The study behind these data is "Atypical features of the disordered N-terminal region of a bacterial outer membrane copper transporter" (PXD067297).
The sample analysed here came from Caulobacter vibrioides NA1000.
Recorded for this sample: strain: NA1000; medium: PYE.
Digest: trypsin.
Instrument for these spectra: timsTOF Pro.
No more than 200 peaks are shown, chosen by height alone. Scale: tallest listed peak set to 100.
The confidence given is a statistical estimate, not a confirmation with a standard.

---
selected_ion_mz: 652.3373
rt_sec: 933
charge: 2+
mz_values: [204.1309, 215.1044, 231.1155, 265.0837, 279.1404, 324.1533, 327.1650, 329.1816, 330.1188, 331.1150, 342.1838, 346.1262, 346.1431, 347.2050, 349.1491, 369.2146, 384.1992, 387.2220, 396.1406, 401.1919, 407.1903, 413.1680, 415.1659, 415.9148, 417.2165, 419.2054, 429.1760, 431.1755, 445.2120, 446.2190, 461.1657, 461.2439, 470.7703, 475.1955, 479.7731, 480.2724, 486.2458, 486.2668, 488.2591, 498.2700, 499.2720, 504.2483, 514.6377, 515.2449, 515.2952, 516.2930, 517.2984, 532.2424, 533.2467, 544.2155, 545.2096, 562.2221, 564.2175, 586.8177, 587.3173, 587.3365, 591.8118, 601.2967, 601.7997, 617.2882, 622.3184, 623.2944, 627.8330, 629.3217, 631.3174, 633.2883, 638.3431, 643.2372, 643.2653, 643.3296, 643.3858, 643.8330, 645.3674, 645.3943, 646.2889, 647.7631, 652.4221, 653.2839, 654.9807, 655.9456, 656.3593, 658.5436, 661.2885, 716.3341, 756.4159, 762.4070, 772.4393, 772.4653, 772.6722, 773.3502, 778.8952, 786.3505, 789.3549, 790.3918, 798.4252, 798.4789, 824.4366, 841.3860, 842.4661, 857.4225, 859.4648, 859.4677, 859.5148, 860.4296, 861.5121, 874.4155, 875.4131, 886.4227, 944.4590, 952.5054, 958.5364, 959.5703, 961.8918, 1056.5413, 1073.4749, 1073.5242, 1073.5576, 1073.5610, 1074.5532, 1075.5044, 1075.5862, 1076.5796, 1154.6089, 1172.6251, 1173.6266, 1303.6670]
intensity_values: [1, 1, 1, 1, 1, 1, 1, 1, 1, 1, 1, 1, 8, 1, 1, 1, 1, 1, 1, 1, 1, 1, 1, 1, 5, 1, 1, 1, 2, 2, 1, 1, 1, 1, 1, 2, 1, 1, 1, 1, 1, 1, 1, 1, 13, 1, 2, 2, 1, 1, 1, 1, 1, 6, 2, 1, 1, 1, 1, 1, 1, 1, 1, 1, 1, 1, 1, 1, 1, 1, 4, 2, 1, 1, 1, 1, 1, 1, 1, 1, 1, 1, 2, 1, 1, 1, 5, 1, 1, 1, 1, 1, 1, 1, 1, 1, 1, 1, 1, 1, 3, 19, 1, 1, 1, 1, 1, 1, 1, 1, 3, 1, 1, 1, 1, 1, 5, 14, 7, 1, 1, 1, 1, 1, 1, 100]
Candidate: MVDVSEKPATAR
Reliability: almost certain
Formula: C54H94N16O19S
Theoretical neutral mass: 1302.6602 Da
Precursor error: -0.1 ppm
Cleavages seen: 9 of 11
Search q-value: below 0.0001
Neutral mass: 1302.660 Da
Order taken from the database: T10-R12
Annotated peaks: 347.2050 is y3, 515.2952 is y5, 643.3858 is y6, 772.4393 is y7, 859.4648 is y8, 958.5364 is y9, 479.7731 is y9^2+, 1073.5576 is y10, 1172.6251 is y11, 586.8177 is y11^2+, 231.1155 is b2, 346.1431 is b3, 445.2120 is b4, 532.2424 is b5, 661.2885 is b6, 886.4227 is b8, 498.2700 is y5-NH3, 470.7703 is y9-H2O^2+, 1056.5413 is y10-NH3, 1154.6089 is y11-H2O, 417.2165 is a4, 504.2483 is a5, 633.2883 is a6, 643.3296 is p-H2O^2+, 643.8330 is p-NH3^2+, 1303.6670 is p, 431.1755 is internal DVSE, 499.2720 is y5-NH3 iso1, 533.2467 is b5 iso1, 587.3173 is y11^2+ iso1